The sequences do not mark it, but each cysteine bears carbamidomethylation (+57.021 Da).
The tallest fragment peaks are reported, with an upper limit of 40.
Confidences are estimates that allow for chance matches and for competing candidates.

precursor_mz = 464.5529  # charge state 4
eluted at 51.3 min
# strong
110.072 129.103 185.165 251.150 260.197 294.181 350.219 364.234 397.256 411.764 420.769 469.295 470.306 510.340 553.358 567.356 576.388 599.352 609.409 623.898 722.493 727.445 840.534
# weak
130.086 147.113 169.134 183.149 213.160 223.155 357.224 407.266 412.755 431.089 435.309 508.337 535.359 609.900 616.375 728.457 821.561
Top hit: RVTLEKLPPVLVLHLK
Chance of being right: 99%
Alternatives: -
Modified residues: none; Elemental formula: C88H155N23O20; Precursor mass error: +0.3 ppm; Cleavages seen: 13 of 15; Protein's organism: Homo sapiens; Neutral mass: 1854.182 Da
Annotation: {"imm(H)": 110.072, "y_1-H2O": 129.103, "y_1-NH3": 130.086, "y_1": 147.113, "int VL-CO": 185.165, "int VL": 213.160, "int LH-CO": 223.155, "int LH": 251.150, "y_2": 260.197, "int PPV": 294.181, "int VLH": 350.219, "b_3": 357.224, "int LHL": 364.234, "y_3": 397.256, "int LPPV": 407.266, "b_7-H2O++": 411.764, "b_7++": 420.769, "b_8++": 469.295, "b_4": 470.306, "y_9++": 508.337, "y_4": 510.340, "b_10++": 567.356, "b_5": 599.352, "y_5": 609.409, "b_11++": 623.898, "y_6": 722.493, "b_6": 727.445, "y_7": 821.561, "b_7": 840.534}

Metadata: Source species: Homo sapiens. Proteolytic enzyme: trypsin. Method used for fragmentation: HCD.